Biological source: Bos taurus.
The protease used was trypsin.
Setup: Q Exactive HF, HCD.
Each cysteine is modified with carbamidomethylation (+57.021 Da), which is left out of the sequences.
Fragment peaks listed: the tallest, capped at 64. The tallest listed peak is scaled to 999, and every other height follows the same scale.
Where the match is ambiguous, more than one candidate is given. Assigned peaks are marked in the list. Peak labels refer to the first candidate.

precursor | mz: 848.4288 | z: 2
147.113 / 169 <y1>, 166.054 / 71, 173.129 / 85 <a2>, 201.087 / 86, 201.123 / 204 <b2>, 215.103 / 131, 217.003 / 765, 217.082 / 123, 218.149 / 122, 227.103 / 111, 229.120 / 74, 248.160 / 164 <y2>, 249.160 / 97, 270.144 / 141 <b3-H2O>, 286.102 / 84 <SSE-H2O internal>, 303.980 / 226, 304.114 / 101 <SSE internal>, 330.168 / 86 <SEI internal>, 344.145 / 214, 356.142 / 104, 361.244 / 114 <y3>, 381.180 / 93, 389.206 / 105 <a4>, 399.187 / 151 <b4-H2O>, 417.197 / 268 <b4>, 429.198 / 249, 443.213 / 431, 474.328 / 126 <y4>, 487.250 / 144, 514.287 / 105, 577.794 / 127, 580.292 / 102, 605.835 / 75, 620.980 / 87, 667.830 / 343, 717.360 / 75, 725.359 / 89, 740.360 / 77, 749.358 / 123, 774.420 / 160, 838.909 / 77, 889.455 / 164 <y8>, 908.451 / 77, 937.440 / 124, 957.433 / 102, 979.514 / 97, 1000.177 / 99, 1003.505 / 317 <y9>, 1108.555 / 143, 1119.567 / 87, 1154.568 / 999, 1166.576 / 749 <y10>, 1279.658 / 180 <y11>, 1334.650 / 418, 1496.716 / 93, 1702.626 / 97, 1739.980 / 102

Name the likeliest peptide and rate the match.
{"ISSEIYNDANDLLTK": 0.99}

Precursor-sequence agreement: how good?
Calc. m/z 848.4254, error +4.0 ppm.

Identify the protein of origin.
Complement component 8, alpha polypeptide (C8A, Q2KIH5), residues 228 to 242.

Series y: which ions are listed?
y1, y2, y3, y4, y8, y9, y10 and y11.